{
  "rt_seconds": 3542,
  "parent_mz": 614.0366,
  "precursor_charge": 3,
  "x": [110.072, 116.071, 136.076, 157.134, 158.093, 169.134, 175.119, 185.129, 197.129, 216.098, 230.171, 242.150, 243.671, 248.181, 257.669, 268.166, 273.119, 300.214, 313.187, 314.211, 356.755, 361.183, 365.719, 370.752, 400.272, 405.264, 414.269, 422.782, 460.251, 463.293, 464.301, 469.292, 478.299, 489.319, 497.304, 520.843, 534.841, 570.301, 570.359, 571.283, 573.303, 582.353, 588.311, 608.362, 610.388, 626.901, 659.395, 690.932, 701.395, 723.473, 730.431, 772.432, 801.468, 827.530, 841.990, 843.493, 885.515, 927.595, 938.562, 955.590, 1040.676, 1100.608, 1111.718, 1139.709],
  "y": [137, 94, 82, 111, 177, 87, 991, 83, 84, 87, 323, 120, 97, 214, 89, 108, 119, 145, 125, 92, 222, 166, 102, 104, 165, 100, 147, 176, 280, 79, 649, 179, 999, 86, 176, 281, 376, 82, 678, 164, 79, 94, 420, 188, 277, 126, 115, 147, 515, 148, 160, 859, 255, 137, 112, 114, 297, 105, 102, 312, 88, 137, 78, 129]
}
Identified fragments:
y1 175.119
y3 361.183
y4 460.251
y5 588.311
y6 701.395
y7 772.432
y8 885.515
y10 1100.608
b2++ 257.669
b3++ 314.211
b4++ 370.752
b5 827.530
b5++ 414.269
b6 955.590
b6++ 478.299
b7++ 534.841
b8 1139.709
b8++ 570.359
b9++ 626.901
b10++ 690.932
y1-NH3 158.093
y2-NH3 273.119
y5-H2O 570.301
y5-NH3 571.283
b2-NH3 497.304
b3-NH3 610.388
b4-NH3 723.473
b5-H2O++ 405.264
b6-NH3 938.562
b6-H2O++ 469.292
a6 927.595
a8 1111.718
p-NH3+++ 608.362
int(IA-CO) 157.134
int(IA) 185.129
int(SQ) 216.098
int(QL) 242.150
int(QIA) 313.187
intact tag 230.171
Best hit: (tmt)-RQLLSQIAIQVADR
How sure: near certain, 99%
Could also be: none found
Calculated mass: 1839.0893 Da
Error: -0.7 ppm
Share of listed intensity explained: 72%
Backbone bonds with an ion: 11 of 13
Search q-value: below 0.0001
Source protein: Single-stranded nucleic acid binding R3H (Synpcc7942_1618, Q31MS1)
Location: 103-116
Measured neutral mass: 1839.088 Da

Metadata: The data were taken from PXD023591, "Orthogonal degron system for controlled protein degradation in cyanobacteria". Organism of origin: Synechococcus elongatus PCC 7942 = FACHB-805. Experimental condition: strain: PCC 7942; method: TMT labelling, nanoLC-MS/MS Q Exactive HF-X, HCD DDA; mixed conditions: uninduced, 2 h induced, 4 h induced degron system (3 replicates each). The digesting enzyme was trypsin.